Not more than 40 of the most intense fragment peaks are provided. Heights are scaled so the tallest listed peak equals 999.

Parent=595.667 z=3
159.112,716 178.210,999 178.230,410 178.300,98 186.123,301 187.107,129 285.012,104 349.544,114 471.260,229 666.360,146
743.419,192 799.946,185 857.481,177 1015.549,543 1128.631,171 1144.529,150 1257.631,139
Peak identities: a2 at 159.112 | b2 at 187.107 | y12++ at 743.419 | y13++ at 799.946 | b7 at 857.481 | y9 at 1015.549 | y10 at 1128.631
Proposed peptide: SVLDK[+114.0429]LSANQQNILK
Est. probability: 90%
Next best: none in contention
Formula: C76H133N23O26; Calculated mass: 1783.9792 Da; Intensity explained: 44%; Cleavages seen: 5 of 14; From protein: Transmembrane protein 33 (TMEM33, P57088); Protein positions: 144-158; Organism: Homo sapiens; Measured neutral mass: 1783.979 Da; Order not fixed by the main ion series: S1-V2, D4-K5, A8-K15

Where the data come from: The sample was sourced from Homo sapiens. Experimental condition: strain: HEK293T; material: cells; extract: K-ε-GG ubiquitin remnant peptide enrichment. The sample was digested using trypsin. Spectra were acquired by HCD fragmentation; the instrument was Orbitrap Fusion Lumos.